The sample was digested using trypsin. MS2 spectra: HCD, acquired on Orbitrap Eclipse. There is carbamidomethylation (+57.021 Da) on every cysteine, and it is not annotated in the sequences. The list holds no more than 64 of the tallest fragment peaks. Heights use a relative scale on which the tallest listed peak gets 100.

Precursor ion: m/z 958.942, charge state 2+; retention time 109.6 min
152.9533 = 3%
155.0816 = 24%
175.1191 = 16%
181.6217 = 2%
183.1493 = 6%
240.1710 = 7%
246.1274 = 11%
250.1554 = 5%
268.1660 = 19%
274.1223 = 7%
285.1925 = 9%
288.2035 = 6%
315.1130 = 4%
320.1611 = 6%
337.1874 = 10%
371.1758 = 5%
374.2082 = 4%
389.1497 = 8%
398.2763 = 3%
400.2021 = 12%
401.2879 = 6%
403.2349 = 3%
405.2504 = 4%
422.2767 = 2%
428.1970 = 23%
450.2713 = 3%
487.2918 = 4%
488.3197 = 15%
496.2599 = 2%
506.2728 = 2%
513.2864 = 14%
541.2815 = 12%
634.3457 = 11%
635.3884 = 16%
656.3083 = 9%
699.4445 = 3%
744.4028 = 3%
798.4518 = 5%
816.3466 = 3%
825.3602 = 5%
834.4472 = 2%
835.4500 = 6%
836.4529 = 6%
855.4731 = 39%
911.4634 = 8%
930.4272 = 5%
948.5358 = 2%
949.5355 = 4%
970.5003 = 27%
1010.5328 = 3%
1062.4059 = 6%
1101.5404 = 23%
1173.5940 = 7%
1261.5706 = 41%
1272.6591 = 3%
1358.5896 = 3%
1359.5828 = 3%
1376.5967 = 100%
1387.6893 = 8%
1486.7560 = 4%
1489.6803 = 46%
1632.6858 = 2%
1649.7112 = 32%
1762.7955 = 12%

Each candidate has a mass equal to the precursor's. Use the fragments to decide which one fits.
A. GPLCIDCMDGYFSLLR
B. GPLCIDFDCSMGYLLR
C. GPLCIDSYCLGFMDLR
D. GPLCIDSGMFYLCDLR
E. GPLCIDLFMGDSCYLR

Option A.

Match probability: 0.99
Ion assignments:
| m/z | ion |
|---|---|
| 155.0816 | b2 |
| 175.1191 | y1 |
| 240.1710 | a3 |
| 246.1274 | int. LC-CO |
| 250.1554 | b3-H2O |
| 268.1660 | b3 |
| 274.1223 | int. LC |
| 288.2035 | y2 |
| 371.1758 | int. PLC |
| 389.1497 | int. CID |
| 400.2021 | a4 |
| 401.2879 | y3 |
| 428.1970 | b4 |
| 488.3197 | y4 |
| 513.2864 | a5 |
| 541.2815 | b5 |
| 635.3884 | y5 |
| 656.3083 | b6 |
| 798.4518 | y6 |
| 816.3466 | b7 |
| 825.3602 | y13²⁺ |
| 855.4731 | y7 |
| 930.4272 | y15²⁺ |
| 970.5003 | y8 |
| 1062.4059 | b9 |
| 1101.5404 | y9 |
| 1261.5706 | y10 |
| 1358.5896 | y11-H2O |
| 1359.5828 | y11-NH3 |
| 1376.5967 | y11 |
| 1489.6803 | y12 |
| 1632.6858 | y13-NH3 |
| 1649.7112 | y13 |
| 1762.7955 | y14 |
Probable second peptide in the scan: YGPIVDVYVPLDFYTR (2+, m/z 959.00): y7 911.4634, y8 1010.5328, y9 1173.5940, y10 1272.6591, y11 1387.6893, y12 1486.7560